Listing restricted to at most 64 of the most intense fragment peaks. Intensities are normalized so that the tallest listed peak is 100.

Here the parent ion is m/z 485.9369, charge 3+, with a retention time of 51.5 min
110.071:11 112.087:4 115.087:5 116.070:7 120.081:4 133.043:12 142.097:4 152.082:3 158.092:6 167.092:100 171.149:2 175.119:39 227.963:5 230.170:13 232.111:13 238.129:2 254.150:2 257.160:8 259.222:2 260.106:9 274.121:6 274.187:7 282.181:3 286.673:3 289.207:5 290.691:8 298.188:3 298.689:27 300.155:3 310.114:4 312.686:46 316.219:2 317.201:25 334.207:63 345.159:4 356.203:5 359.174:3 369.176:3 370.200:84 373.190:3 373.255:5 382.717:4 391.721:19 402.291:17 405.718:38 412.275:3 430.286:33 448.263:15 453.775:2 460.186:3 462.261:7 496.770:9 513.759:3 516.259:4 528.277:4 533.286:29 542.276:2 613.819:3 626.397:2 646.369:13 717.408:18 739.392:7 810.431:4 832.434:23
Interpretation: (+229.16)-SIH(+57.02)DAIC(+57.02)VVR (prob. 0.55) / (+229.16)-SLH(+57.02)DALC(+57.02)VVR (prob. 0.30)
Precursor neutral mass: 1454.789 Da
Peaks accounted for, taking the likeliest candidate:
175.119	y1
274.187	y2
373.255	y3
533.286	y4
646.369	y5
717.408	y6
832.434	y7
513.759	y8²⁺
317.201	b1
430.286	b2
312.686	b3²⁺
739.392	b4
370.200	b4²⁺
810.431	b5
405.718	b5²⁺
462.261	b6²⁺
542.276	b7²⁺
158.092	y1-NH3
257.160	y2-NH3
516.259	y4-NH3
412.275	b2-H2O
289.207	a1
402.291	a2
232.111	int(C(+57.02)V-CO)
260.106	int(C(+57.02)V)
274.121	int(IC(+57.02))
300.155	int(DAI)
310.114	int(H(+57.02)D)
345.159	int(AIC(+57.02))
359.174	int(C(+57.02)VV)
373.190	int(IC(+57.02)V)
460.186	int(DAIC(+57.02))
110.071	H immonium
112.087	R-NH3 immonium
133.043	C(cam) immonium
230.170	tag ion

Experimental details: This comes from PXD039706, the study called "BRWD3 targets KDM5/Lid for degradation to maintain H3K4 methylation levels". The sample comes from Drosophila melanogaster. Sample details: material: embryos; time: 18-24 h after egg laying; extract: anti-HA immunoprecipitation; mixed conditions: BRWD3-HA IP and Oregon-R control IP, 3 replicates each. Proteins were proteolysed with trypsin. Setup: Orbitrap Fusion, HCD.